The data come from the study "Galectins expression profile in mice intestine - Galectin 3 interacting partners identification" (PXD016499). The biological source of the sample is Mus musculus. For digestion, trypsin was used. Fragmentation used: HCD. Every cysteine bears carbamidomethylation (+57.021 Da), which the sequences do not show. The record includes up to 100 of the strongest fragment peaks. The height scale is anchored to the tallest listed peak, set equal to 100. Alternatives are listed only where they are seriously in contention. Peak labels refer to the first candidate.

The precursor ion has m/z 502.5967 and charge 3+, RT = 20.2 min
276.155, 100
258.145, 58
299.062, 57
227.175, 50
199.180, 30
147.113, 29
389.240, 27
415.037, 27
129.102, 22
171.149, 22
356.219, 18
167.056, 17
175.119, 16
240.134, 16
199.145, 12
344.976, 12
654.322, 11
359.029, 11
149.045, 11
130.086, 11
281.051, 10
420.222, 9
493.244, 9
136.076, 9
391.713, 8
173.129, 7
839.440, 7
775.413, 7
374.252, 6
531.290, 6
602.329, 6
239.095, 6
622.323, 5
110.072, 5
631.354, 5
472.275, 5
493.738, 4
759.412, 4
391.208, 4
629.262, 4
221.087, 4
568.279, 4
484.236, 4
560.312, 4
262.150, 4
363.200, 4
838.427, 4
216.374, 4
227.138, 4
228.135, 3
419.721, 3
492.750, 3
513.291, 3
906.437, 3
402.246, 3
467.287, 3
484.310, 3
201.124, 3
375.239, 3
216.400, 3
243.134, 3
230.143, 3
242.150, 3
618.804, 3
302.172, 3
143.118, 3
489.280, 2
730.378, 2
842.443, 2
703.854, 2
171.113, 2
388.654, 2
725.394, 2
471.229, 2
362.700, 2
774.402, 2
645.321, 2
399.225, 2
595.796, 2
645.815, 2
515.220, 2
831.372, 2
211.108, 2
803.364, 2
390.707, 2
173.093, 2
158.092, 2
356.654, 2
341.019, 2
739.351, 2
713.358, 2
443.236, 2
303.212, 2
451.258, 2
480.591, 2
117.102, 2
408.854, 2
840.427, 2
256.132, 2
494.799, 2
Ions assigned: y1 (147.113), y2 (303.212), y3 (374.252), y4 (489.280), y5 (560.312), y6 (631.354), y7 (759.412), y8 (906.437), y10++ (568.279), y11++ (618.804), y12++ (654.322), y13++ (703.854), b2 (199.145), b5 (472.275), y1-H2O (129.102), y1-NH3 (130.086), y8-CH4SO (842.443), y12-CH4SO++ (622.323), y12-H2O++ (645.321), y12-NH3++ (645.815), a2 (171.149)
Best match: VVATTQM[Oxidation]QAADARK
Confidence in the match: 0.99
Calculated mass: 1504.7668 Da | Error: +1.0 ppm | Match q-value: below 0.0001 | Protein match: Aminopeptidase N (Anpep, P97449) | Observed mass: 1504.768 Da | Order not shown by the fragments: none